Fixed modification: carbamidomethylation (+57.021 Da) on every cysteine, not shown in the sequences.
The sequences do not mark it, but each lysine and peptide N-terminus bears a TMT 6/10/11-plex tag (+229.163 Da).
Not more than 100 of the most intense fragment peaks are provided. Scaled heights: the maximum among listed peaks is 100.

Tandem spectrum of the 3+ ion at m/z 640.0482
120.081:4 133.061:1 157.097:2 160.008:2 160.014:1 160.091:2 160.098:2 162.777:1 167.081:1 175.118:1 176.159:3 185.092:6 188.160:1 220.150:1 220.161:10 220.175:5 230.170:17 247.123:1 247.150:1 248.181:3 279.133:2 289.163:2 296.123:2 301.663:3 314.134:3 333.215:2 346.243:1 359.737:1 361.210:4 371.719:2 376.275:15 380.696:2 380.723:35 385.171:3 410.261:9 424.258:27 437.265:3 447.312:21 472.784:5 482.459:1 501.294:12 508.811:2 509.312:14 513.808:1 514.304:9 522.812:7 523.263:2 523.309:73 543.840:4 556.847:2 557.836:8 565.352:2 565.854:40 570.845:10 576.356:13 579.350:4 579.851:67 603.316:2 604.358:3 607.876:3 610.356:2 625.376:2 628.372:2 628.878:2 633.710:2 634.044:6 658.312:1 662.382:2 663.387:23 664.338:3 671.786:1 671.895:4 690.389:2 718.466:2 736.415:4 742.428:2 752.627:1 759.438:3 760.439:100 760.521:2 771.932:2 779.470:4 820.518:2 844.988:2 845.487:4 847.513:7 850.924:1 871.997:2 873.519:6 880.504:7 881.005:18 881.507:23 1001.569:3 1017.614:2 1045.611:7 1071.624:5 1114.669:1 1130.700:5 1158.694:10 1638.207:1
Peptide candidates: {"MKEPTIPSEAK": "secure"}
Modifications: only the fixed ones
Formula: C77[13C]12H151N16[15N]3O24S
Calculated mass: 1917.1214 Da
Share of listed intensity explained: 67%
Cleavages seen: 10 of 10
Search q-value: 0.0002
From protein: DUF190 domain-containing protein (DQK91_07210, A0A6P1ZK95)
Protein positions: 1-11
Peak annotations: 157.097 (int. PS-CO), 167.081 (int. PS-H2O), 185.092 (int. PS), 230.170 (tag ion), 296.123 (int. PSE-H2O), 314.134 (int. PSE), 333.215 (a1), 359.737 (b2++), 361.210 (b1), 371.719 (y5-H2O++), 376.275 (y1), 380.723 (y5++), 385.171 (int. PSEA), 424.258 (b3++), 437.265 (y6++), 447.312 (y2), 472.784 (b4++), 514.304 (b5-H2O++), 523.309 (b5++), 570.845 (b6-H2O++), 576.356 (y3), 579.851 (b6++), 628.372 (b7++), 628.878 (b7++ isotope), 634.044 (precursor-H2O+++), 663.387 (y4), 671.895 (b8++), 718.466 (b2), 736.415 (b9++), 742.428 (y5-H2O), 760.439 (y5), 771.932 (b10++), 779.470 (y10++), 847.513 (b3), 873.519 (y6), 1017.614 (a5), 1045.611 (b5), 1071.624 (y8), 1130.700 (a6), 1158.694 (b6)

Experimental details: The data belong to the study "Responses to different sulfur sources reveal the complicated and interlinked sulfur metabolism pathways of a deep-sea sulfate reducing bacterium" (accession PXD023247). Sample: Oceanidesulfovibrio marinus. The sample: run type: fraction series; strain: CS1; material: cells. The proteins underwent trypsin digestion. The instrument was Q Exactive Plus, and the fragmentation method was HCD.